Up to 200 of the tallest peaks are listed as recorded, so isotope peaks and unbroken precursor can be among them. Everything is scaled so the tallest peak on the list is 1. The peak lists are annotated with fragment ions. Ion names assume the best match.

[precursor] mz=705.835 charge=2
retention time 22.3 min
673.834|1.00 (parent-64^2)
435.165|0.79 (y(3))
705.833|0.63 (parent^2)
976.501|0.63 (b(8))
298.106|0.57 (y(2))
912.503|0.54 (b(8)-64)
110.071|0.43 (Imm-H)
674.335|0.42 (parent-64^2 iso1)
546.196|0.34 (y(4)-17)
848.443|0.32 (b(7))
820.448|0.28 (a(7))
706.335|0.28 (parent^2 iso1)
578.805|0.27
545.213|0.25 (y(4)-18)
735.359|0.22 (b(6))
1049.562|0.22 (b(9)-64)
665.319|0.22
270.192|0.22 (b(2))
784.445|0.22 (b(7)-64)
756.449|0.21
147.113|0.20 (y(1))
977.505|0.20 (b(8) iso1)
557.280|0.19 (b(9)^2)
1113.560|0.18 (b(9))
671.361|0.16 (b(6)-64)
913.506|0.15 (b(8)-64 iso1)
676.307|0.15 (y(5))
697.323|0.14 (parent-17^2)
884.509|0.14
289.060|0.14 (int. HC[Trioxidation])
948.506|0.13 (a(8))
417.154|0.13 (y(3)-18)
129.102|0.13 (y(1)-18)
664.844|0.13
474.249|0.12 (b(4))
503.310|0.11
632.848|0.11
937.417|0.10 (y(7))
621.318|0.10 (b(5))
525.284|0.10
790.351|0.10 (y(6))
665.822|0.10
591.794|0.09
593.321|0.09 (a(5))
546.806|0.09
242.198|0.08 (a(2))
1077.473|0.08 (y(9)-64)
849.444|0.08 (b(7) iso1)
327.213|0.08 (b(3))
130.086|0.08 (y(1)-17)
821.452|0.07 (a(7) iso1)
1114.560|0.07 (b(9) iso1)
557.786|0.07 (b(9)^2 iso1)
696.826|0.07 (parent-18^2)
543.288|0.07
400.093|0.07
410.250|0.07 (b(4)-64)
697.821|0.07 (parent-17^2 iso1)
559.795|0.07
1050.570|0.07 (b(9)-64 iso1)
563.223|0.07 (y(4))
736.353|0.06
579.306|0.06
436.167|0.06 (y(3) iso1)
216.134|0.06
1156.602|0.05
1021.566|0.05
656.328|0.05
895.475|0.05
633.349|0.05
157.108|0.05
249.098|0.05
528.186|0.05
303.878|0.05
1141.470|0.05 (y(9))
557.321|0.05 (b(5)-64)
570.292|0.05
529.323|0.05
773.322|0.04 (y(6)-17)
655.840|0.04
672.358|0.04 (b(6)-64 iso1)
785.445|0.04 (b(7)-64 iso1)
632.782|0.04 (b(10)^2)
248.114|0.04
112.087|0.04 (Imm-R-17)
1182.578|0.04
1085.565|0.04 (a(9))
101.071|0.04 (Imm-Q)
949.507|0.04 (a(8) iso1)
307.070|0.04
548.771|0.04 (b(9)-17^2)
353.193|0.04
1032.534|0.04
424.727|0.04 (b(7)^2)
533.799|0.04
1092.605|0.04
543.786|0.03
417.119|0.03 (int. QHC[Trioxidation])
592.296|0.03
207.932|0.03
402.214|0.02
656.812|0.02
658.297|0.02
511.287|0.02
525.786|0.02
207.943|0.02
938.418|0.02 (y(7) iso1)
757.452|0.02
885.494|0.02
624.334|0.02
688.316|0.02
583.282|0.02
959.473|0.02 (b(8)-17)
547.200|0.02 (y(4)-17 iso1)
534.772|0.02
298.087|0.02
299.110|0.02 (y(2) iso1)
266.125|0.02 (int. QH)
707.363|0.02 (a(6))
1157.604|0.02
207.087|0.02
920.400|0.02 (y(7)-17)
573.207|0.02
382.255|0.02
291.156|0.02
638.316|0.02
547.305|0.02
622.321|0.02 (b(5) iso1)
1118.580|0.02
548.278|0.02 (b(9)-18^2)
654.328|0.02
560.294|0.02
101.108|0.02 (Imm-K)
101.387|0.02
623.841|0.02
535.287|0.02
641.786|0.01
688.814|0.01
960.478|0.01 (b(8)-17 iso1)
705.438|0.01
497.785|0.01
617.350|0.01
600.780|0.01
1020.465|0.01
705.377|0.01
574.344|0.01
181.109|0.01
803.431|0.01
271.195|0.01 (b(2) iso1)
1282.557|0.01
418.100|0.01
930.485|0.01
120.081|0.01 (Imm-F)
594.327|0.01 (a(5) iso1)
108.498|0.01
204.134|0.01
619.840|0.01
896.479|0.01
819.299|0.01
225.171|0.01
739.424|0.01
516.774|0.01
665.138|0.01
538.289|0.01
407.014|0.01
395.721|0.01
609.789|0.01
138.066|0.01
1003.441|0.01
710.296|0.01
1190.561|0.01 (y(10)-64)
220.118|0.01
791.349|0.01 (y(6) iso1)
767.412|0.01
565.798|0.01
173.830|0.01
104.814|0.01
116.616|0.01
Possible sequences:
* RLGM[Oxidation]FNIQHC[Trioxidation]K: high
Mods: oxidation on M4 and trioxidation on C10
Formula: C58H95N19O18S2
Share of listed intensity explained: 75%
Cleavages seen: 9 of 10
Source protein: Alpha-1-antitrypsin (SERPINA1, P01009)

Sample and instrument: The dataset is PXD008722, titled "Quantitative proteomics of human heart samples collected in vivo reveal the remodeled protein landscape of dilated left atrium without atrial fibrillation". The sample derives from Homo sapiens. Conditions of this sample: material: right atrium biopsy; clinical group: mitral valve regurgitation; fraction: 5. The proteins had been digested by trypsin. The spectra come from Q Exactive, and fragmentation was by HCD.